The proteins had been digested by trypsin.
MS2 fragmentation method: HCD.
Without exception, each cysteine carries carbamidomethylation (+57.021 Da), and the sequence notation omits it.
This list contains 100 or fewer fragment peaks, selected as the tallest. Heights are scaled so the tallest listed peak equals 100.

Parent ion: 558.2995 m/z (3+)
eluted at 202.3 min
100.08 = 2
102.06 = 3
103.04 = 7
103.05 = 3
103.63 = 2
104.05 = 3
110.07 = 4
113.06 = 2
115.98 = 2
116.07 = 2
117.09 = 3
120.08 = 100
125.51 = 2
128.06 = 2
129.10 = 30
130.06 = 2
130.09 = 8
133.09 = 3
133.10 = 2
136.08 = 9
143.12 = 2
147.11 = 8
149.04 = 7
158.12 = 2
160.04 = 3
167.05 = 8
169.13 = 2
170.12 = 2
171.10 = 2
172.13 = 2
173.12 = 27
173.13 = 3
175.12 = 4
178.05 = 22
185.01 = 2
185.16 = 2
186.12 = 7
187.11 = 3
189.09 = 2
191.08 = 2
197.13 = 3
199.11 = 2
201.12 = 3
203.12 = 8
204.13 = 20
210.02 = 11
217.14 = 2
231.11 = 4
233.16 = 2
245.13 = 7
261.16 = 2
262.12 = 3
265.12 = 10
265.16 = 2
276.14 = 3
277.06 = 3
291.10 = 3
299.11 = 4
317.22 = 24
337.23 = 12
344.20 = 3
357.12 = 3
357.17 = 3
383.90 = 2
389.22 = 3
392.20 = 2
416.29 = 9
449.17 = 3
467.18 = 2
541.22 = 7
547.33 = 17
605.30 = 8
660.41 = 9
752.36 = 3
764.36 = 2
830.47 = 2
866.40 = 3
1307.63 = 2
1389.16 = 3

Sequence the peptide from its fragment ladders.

The precursor has m/z 558.2995 and charge 3+, which gives a neutral mass of 1671.877 Da.

y ions read from the C-terminal end; the starting point is water plus a proton (19.018):
y1 147.11: +128.09 = K
y2 204.13: +57.02 = G
y3 317.22: +113.09 = L/I
y4 416.29: +99.07 = V
y5 547.33: +131.04 = M
y6 660.41: +113.08 = L/I
What is left from the last y ion to MH+: 1012.47 = a gap (residues unknown)

b series, N-terminal residue first, counted from a proton (1.007):
b2 276.14: +275.13 = perhaps F + Q, or K + M(+15.99) (order unknown)
b3 389.22: +113.08 = L/I
b5 605.30: +216.08 = perhaps D + T, or E + S (order unknown)
b6 752.36: +147.06 = F
b7 866.40: +114.04 = N

Between the cleavages of b 866.40 and y 660.41, by the precursor mass: 147.08 = F

That gives <gap 275.13>L<gap 216.08>FNFLMVLGK; these steps do not settle the rest. Leu and Ile weigh the same, so both are written L.

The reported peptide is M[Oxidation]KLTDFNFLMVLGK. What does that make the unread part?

M[Oxidation]K weighs 275.130, for the gap of 275.13.
TD weighs 216.075, for the gap of 216.08.
The peptide's calculated mass is 1671.873 Da.

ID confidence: 99%
Peaks accounted for: 104.05 Imm-M, 120.08 Imm-F, 129.10 y(1)-H2O, 130.09 y(1)-NH3, 147.11 y(1), 186.12 y(2)-H2O, 187.11 y(2)-NH3, 203.12 internal MV-CO, 204.13 y(2), 217.14 internal LM-CO, 231.11 internal MV, 233.16 internal FL-CO, 245.13 internal LM, 261.16 internal FL, 262.12 internal FN, 276.14 b(2), 317.22 y(3), 344.20 internal LMV, 389.22 b(3), 392.20 internal FLM, 416.29 y(4), 547.33 y(5), 605.30 b(5), 660.41 y(6), 752.36 b(6), 866.40 b(7)